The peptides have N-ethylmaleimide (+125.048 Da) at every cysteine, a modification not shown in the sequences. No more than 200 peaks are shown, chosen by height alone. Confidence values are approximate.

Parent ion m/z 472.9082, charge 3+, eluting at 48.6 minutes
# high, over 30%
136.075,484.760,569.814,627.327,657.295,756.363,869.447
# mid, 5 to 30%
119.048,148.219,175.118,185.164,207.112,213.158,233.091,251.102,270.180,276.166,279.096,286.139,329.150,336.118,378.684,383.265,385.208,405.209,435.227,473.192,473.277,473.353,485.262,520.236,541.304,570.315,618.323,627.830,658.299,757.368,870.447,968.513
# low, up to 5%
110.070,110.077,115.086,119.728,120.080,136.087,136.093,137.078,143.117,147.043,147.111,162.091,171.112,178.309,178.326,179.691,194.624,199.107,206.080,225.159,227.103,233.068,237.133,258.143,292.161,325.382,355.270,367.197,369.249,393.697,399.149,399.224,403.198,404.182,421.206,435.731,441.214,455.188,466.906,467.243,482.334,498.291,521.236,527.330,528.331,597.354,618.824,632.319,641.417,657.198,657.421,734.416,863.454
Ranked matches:
  YDGLVLVHDETR (confidence 0.99)
Calculated monoisotopic mass: 1415.7045 Da
Precursor error: -1.2 ppm
Share of listed intensity explained: 82%
Cleavages seen: 11 of 11
Residues whose order the peaks leave open: none
Interpreted peaks: 136.075 imm. Y, 657.295 y5+, 569.814 y10++, 869.447 y7+, 627.327 y11++, 756.363 y6+, 484.760 y8++, 329.150 y5++, 435.227 y7++, 251.102 a2+, 279.096 b2+, 286.139 int. DGL, 270.180 int. GLV, 520.236 y4+, 276.166 y2+, 570.315 y10++ iso1, 378.684 y6++, 968.513 y8+, 627.830 y11++ iso1, 336.118 b3+, 385.208 int. DGLV, 618.323 y11-H2O++, 185.164 int. LV-CO, 405.209 y3+, 383.265 int. GLVL, 213.158 int. LV, 485.262 y8++ iso1, 658.299 y5+ iso1, 757.368 y6+ iso1, 541.304 y9++, 175.118 y1+, 870.447 y7+ iso1, 143.117 int. GL-CO, 171.112 int. GL, 110.070 imm. H, 137.078 imm. Y iso1, 521.236 y4+ iso1, 237.133 int. VH, 618.824 y11-H2O++ iso1, 466.906 precursor-H2O+++, 435.731 y7++ iso1, 467.243 precursor-H2O+++ iso1

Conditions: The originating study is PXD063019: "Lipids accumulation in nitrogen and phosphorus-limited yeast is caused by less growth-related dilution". Organisms in this study: Yarrowia lipolytica and Rhodotorula toruloides. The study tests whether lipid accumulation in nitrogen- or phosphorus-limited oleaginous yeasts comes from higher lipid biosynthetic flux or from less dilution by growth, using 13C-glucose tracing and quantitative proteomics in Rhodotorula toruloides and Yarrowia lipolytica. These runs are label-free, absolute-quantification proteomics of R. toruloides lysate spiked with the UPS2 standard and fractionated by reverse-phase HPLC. Conditions of this sample: strain: IFO0880; material: cells; method: label-free data-dependent acquisition, Orbitrap Fusion Lumos. Proteins were proteolysed with trypsin. Precursor fragmentation: HCD.